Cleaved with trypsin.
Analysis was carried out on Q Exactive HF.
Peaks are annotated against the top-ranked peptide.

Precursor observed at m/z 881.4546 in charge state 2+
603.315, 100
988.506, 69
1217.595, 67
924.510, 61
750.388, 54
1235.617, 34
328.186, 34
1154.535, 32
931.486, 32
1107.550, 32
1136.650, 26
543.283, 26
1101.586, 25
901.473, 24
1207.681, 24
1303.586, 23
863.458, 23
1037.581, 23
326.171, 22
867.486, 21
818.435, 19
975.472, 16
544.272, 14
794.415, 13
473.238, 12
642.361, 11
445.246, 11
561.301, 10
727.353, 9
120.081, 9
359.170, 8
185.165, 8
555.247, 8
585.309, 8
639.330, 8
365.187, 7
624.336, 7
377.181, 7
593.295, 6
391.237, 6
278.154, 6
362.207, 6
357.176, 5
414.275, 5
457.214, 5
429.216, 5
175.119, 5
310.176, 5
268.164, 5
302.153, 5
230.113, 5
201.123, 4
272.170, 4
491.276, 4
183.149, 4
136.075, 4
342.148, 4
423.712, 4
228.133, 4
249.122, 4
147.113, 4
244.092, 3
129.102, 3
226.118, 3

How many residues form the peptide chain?
The peptide has 15 residues.

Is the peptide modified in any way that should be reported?
Negative.

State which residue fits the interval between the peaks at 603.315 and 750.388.
Between the peaks lies a gap of 147.073, matching phenylalanine (F), for which the residue mass is 147.068.

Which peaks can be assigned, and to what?
147.113	y1 +K
278.154	y2 +M
391.237	y3 +L
603.315	y5 +PD
750.388	y6 +F
328.186	b3 +LVD
129.102	y1-H2O
585.309	y5-H2O
1217.595	y10-NH3
310.176	b3-H2O
639.330	b6-NH3
185.165	a2
326.171	internal PDL
357.176	internal DQL
457.214	internal PDLM
473.238	internal LFPD
120.081	Imm-F

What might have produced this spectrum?
1. LVDLSQDQLFPDLMK	0.99

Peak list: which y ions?
y1, y2, y3, y5 and y6.

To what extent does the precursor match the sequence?
Calculated m/z 881.4582 implies an error of -4.1 ppm.

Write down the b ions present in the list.
b3.